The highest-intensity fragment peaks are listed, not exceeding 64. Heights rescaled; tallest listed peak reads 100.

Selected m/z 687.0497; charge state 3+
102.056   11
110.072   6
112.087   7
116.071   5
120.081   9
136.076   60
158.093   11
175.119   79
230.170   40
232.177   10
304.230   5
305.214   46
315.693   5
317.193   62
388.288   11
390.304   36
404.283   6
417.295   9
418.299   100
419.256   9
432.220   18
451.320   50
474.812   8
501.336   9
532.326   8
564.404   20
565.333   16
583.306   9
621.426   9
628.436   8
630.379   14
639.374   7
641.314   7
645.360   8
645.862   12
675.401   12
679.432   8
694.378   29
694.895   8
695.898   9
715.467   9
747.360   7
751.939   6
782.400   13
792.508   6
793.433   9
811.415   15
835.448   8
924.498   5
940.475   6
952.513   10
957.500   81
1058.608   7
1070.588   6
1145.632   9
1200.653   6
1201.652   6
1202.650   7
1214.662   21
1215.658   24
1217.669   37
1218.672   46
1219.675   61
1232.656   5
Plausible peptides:
1) (tmtpro)-NFTDVDDK(tmtpro)IIDR	probable, 90%
Modified residues: a TMTpro tag on the N-terminus and a TMTpro tag on K8
Error: +1.5 ppm
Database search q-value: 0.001
Precursor neutral mass: 2058.127 Da
Order taken from the database: F2-D4, V5-D6, K8-D11
Marked peaks:
* 175.119 = y1
* 474.812 = y5^2
* 532.326 = y6^2
* 639.374 = y8^2
* 419.256 = b1
* 782.400 = b4
* 158.093 = y1-NH3
* 112.087 = Imm-R-NH3
* 120.081 = Imm-F
* 305.214 = whole tag
Further peaks fit a co-eluting peptide: (tmtpro)-LPLSVEDAAR, charge 2, m/z 687.90; its peaks: y3 317.193, y4 432.220, b3 628.436, b4 715.467, y7 747.360, y9 957.500, b7 1058.608

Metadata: Species sampled: Arabidopsis thaliana. Experimental condition: material: seedlings; medium: MS solid medium. Digestion: trypsin. Mass spectrometer: Q Exactive HF. Fragmentation method: HCD.